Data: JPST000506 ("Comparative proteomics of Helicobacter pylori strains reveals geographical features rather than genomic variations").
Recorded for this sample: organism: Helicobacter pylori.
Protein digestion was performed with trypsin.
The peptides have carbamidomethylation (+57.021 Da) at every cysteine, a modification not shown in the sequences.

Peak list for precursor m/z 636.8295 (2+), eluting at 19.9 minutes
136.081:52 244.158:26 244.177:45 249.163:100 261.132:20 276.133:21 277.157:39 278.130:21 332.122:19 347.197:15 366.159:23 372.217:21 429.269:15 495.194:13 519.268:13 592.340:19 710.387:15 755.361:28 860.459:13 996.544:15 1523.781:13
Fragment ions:
244.158 → y_2+
249.163 → a_2+
277.157 → b_2+
372.217 → y_4+
755.361 → y_7+
996.544 → y_9+
Candidate sequences:
  IYIQYYGGAPK (0.90)
Mass error: -8.3 ppm | Bond coverage: 4 of 10